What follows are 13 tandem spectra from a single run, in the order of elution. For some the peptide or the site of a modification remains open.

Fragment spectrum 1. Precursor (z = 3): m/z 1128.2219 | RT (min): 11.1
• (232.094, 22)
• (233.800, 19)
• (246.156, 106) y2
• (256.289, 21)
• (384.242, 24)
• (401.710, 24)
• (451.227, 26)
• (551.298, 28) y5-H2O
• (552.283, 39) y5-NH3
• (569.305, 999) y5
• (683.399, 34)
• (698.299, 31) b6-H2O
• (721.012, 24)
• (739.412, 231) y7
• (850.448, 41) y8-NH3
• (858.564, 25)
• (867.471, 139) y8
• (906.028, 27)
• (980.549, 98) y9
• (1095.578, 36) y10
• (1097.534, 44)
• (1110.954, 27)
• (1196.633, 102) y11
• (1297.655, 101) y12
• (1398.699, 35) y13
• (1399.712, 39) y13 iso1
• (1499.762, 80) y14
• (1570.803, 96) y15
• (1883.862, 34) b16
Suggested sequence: ETLDQEPRPDFEQNLATTTTDIQGLPPEAR [fairly confident, 90%]
Monoisotopic mass: 3381.6325 Da; Protein: Cytotoxin associated protein A (cagA, Q14U71); Location: 231-260

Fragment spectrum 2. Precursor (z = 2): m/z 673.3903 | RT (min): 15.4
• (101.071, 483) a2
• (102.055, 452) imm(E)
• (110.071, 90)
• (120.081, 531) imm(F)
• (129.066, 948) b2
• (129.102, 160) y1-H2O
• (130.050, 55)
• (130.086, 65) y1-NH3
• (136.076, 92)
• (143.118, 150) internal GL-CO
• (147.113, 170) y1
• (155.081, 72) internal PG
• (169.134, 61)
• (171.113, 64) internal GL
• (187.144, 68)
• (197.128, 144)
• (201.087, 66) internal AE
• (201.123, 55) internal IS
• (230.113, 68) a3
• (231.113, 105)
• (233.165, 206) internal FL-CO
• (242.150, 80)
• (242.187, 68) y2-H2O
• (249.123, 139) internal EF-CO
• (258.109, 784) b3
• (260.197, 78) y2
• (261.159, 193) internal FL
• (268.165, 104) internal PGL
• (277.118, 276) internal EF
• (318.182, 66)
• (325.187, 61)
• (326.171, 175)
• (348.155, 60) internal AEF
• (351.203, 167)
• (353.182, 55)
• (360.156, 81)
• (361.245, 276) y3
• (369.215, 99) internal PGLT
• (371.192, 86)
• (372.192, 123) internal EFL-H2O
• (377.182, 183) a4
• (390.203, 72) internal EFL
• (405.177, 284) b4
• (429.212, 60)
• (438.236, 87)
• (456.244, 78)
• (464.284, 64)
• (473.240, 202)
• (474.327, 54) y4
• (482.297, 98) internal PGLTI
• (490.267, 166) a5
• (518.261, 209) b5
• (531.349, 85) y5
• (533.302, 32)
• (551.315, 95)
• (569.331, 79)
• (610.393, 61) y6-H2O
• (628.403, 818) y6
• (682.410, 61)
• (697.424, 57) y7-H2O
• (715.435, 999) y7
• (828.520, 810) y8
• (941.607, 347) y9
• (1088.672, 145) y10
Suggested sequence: GAEFLISPGLTIK [confident, 99%]
Monoisotopic mass: 1344.7653 Da

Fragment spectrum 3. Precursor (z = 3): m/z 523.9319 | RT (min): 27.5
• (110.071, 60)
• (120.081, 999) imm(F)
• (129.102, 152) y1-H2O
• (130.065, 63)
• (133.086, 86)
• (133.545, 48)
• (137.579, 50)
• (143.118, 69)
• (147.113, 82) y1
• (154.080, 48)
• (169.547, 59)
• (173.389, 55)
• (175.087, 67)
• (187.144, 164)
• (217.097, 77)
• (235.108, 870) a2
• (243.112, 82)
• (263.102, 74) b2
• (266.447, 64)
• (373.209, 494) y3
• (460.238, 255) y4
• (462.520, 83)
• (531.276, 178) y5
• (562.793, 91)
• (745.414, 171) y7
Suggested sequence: DFSSFQLTLASPEK [fairly confident, 90%]
Monoisotopic mass: 1568.7722 Da; Protein: Bifunctional DNA-directed RNA polymerase subunit beta-beta' (rpoBC, O25806); Location: 1395-1408

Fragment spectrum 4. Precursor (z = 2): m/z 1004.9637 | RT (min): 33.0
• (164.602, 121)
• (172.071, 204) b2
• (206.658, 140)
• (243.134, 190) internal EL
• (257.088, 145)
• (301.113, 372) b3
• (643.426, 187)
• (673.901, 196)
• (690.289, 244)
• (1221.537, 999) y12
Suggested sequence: NGELFQVPFGDVSANDDGK [tentative, 60%]

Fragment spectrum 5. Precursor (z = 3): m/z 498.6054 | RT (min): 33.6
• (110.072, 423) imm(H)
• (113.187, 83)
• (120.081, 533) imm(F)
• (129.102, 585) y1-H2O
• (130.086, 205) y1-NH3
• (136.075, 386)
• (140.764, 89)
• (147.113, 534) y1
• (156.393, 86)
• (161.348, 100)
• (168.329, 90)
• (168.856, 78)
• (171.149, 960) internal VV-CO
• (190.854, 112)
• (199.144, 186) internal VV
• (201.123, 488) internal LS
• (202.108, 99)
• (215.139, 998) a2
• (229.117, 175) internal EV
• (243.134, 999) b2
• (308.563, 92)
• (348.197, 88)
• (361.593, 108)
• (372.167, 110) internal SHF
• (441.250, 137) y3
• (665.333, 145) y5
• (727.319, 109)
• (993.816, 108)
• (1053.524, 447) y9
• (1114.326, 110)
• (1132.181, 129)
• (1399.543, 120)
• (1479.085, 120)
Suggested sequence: LEVVSSTLSHFFK [fairly confident, 90%]
Monoisotopic mass: 1492.7926 Da

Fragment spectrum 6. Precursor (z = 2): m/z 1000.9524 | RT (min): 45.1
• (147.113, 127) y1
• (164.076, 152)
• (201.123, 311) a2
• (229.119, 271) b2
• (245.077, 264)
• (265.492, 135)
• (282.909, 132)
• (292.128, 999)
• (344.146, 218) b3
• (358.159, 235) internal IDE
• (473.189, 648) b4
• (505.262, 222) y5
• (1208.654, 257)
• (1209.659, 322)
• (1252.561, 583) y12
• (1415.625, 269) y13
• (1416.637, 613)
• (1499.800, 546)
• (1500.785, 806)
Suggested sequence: DIDELYGEEFGDLGTAEK [fairly confident, 90%]
Monoisotopic mass: 1999.8898 Da

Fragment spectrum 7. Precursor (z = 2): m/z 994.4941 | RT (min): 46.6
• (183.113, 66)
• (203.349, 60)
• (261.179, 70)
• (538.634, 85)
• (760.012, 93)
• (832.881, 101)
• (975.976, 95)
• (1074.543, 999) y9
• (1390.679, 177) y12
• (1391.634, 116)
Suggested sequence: QVEQIC[Carbamidomethyl]GVPEALVC[Carbamidomethyl]VMR [tentative, 60%]

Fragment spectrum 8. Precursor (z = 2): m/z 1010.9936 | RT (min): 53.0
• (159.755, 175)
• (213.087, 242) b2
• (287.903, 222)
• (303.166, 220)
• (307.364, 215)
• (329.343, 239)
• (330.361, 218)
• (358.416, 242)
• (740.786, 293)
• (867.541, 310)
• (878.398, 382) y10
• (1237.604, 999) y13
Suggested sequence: DPLESEIFLVEGDSAGGSAK [tentative, 60%]

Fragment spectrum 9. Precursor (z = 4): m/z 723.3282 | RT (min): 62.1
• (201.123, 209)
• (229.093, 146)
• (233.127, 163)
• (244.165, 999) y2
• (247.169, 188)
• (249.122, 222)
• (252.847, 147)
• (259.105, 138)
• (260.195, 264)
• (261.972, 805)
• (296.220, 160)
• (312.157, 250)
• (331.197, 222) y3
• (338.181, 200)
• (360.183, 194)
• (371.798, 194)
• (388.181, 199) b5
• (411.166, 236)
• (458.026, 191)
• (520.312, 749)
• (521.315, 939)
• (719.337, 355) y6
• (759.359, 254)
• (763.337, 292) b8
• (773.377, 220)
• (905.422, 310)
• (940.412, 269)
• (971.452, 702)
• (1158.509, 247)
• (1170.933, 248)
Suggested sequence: SSGGVFNNAAQIYNHDFYWDC[Carbamidomethyl]LSPK [fairly confident, 90%]
Monoisotopic mass: 2889.2817 Da; Protein: Superoxide dismutase [Fe] (sodB, P43312); Location: 59-83

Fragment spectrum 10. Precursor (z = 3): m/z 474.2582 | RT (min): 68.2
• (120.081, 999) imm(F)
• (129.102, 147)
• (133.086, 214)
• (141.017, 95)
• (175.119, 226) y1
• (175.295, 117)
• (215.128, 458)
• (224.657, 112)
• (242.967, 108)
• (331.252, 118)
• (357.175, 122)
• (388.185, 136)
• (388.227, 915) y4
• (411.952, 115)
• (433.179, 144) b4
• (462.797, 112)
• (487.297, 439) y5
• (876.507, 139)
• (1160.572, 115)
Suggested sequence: VSDMIFQLVGGVR [fairly confident, 90%]
Monoisotopic mass: 1419.7544 Da; Protein: Inosine-5'-monophosphate dehydrogenase (guaB, P56088); Location: 422-434

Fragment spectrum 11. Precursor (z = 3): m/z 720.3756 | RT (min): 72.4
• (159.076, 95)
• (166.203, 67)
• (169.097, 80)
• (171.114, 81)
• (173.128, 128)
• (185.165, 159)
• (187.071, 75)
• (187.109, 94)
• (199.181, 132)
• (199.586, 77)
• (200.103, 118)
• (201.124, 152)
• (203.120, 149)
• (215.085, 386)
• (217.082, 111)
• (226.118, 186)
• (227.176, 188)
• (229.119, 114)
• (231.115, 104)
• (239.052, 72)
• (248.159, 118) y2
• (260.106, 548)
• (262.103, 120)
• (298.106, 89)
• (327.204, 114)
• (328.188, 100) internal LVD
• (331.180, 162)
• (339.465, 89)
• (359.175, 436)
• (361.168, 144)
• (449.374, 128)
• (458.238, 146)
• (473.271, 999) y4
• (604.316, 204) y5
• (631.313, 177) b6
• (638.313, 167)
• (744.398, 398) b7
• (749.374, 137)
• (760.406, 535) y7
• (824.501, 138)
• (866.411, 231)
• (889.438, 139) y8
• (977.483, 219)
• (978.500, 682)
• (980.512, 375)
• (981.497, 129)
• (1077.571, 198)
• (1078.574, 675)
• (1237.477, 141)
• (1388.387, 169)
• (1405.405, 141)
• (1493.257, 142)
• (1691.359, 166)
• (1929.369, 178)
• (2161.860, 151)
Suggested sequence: M[Oxidation]VDGVLLLVDAQEGVMPQTK [fairly confident, 90%]
Monoisotopic mass: 2158.1014 Da; Protein: Large ribosomal subunit assembly factor BipA (bipA, O25225); Location: 90-109

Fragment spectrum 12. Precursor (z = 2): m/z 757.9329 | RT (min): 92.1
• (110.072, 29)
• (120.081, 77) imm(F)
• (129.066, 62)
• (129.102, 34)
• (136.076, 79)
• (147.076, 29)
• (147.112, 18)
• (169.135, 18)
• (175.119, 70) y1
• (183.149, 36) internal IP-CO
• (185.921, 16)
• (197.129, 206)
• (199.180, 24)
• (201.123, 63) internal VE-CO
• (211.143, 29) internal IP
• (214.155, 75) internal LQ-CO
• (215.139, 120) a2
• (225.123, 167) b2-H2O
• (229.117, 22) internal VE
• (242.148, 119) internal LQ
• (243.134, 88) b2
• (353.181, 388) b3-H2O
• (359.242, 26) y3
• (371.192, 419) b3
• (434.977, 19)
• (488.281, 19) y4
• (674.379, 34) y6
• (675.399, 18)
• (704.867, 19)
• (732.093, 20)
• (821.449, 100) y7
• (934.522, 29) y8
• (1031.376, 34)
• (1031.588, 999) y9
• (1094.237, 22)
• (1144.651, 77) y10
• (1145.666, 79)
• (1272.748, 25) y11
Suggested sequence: ELQIPLFSVEAIR [confident, 99%]
Monoisotopic mass: 1513.8504 Da

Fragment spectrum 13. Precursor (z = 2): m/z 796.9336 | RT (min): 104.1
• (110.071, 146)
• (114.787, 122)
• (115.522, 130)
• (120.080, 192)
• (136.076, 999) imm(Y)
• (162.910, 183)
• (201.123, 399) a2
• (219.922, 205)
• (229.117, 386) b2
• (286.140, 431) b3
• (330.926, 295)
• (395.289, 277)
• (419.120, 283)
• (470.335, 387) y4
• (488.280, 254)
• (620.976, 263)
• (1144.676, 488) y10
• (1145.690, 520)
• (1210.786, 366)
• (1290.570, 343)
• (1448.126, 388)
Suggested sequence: DLGYPYSVIDPLLK [fairly confident, 90%]
Monoisotopic mass: 1591.8498 Da; Protein: NH(3)-dependent NAD(+) synthetase (nadE, O25096); Location: 195-208

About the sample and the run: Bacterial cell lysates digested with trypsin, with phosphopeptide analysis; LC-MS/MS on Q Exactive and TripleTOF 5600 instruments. Sample conditions: organism: Helicobacter pylori. The digesting enzyme was trypsin.